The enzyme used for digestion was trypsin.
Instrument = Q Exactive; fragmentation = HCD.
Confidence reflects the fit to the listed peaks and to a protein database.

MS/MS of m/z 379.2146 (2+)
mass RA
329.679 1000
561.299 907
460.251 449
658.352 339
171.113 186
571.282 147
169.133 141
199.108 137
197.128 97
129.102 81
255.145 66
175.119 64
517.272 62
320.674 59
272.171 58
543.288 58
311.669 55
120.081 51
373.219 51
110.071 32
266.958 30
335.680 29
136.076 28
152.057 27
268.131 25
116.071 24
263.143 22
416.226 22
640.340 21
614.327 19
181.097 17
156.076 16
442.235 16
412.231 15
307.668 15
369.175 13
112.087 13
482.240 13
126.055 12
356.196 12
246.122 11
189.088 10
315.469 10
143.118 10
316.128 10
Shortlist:
1. VPTSTPR, probability 0.99
Molecular formula: C32H56N10O11
Error: +2.2 ppm
Share of listed intensity explained: 82%
Bonds covered: 6 of 6
Order not shown by the fragments: none
Peak annotations:
* 329.679 = y6++
* 561.299 = y5
* 460.251 = y4
* 658.352 = y6
* 171.113 = int PT-CO
* 169.133 = a2
* 199.108 = int PT
* 197.128 = b2
* 255.145 = y2-NH3
* 175.119 = y1
* 320.674 = y6-H2O++
* 272.171 = y2
* 543.288 = y5-H2O
* 373.219 = y3
* 640.340 = y6-H2O
* 181.097 = int PT-H2O
* 112.087 = immonium R-NH3
* 356.196 = y3-NH3
* 189.088 = int TS